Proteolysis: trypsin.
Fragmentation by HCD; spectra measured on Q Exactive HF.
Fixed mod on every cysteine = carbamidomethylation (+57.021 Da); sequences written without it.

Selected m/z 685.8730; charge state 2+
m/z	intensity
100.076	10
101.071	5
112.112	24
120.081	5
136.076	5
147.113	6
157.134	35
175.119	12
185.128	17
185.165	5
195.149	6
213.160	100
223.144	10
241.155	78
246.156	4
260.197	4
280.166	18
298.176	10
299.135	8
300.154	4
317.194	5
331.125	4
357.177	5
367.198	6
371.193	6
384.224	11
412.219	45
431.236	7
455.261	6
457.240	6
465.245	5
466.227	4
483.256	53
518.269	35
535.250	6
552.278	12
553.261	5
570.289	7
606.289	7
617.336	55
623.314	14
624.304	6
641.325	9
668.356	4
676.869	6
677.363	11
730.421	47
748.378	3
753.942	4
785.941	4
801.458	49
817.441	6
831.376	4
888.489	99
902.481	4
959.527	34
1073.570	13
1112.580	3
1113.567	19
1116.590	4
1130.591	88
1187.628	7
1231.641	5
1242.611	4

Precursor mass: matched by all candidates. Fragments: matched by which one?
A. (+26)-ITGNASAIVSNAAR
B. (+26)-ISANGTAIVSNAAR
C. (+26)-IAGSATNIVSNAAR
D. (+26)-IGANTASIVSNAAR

A, i.e. (+26)-ITGNASAIVSNAAR.

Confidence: 85%
Assigned peaks:
a2 213.160
y9 888.489
y12 1130.591
b2 241.155
y6 617.336
b5 483.256
y8 801.458
y7 730.421
b4 412.219
y5 518.269
internal-AI-CO 157.134
y10 959.527
a1 112.112
y12-NH3 1113.567
b3-H2O 280.166
internal-AI 185.128
b7-H2O 623.314
y11 1073.570
y1 175.119
b6-H2O 552.278
parent-NH3++ 677.363
a4 384.224
b2-H2O 223.144
b3 298.176
b7 641.325
y4 431.236
b6 570.289
b7-NH3 624.304
a5 455.261
parent-H2O++ 676.869
b5-H2O 465.245
b6-NH3 553.261
y3 317.194
y13 1231.641
y2 246.156
b5-NH3 466.227
y12-H2O 1112.580